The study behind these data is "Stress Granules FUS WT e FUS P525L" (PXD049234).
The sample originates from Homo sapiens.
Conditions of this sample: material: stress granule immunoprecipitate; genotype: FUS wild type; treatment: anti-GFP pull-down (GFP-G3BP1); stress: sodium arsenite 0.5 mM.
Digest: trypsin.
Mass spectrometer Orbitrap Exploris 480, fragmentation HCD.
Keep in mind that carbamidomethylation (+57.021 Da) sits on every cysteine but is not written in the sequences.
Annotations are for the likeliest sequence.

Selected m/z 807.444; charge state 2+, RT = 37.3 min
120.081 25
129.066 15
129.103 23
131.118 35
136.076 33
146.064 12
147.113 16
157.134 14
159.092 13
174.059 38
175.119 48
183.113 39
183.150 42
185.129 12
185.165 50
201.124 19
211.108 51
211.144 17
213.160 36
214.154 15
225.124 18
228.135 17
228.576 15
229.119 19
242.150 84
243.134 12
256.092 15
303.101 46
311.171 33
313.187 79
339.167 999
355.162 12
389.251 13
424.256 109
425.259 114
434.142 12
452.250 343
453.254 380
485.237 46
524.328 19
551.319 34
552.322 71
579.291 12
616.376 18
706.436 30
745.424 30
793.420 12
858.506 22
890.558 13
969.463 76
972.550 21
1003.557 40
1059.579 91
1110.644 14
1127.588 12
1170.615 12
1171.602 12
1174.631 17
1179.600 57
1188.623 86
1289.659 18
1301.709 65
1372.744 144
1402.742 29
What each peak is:
y12: 1372.744
y9: 1059.579
y10: 1188.623
b2: 242.150
b3: 313.187
y11: 1301.709
y1: 175.119
y6: 745.424
y7: 858.506
y8: 972.550
y5: 616.376
b2-NH3: 225.124
a2: 214.154
y3: 389.251
y10-NH3: 1171.602
y10-H2O: 1170.615
Plausible peptides:
* IQALESNLENLLTR - 0.99
Molecular formula: C69H120N20O24 | Calculated monoisotopic mass: 1612.8784 Da | Backbone bonds with an ion: 10 of 13 | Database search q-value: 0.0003 | Measured neutral mass: 1612.873 Da
Apparently also in the isolation window: LVINGNPITIFQER (2+, m/z 807.45): b2 213.160, y4 579.291, y6 793.420, y8 1003.557, y10 1174.631